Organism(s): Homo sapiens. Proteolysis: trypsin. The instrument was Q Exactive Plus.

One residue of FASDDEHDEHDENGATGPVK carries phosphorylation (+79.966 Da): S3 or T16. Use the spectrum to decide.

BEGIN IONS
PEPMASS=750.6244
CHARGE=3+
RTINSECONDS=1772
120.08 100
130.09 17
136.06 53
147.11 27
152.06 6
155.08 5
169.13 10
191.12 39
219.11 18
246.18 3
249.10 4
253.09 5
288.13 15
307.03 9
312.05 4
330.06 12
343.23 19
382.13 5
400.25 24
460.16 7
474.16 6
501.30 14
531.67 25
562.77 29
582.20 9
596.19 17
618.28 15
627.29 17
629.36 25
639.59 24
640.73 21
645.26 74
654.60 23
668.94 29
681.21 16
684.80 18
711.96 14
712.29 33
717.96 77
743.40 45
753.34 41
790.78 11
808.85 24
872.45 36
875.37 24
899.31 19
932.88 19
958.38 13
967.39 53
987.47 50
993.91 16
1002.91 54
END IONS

Modified at S3: FAS[+79.9663]DDEHDEHDENGATGPVK. Modification at S3 explains y8 at 743.40, y14++ at 753.34 and y10 at 987.47; modification at T16 does not.

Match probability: 0.99
Fragment annotation:
Imm-F	120.08
y1-NH3	130.09
y1	147.11
int. GP	155.08
a2	191.12
b2	219.11
y2	246.18
int. HD	253.09
b3-H3PO4	288.13
y3	343.23
int. DEH	382.13
y4	400.25
y5	501.30
y11++	562.77
y12-H2O++	618.28
y12++	627.29
y7	629.36
b11-H3PO4++	640.73
y13++	684.80
p-H3PO4+++	717.96
y8	743.40
y14++	753.34
b14-H3PO4++	790.78
y15-H2O++	808.85
y9	872.45
y16++	875.37
b8-H3PO4	899.31
y17++	932.88
y18-H3PO4++	967.39
y10	987.47
y19-H3PO4++	1002.91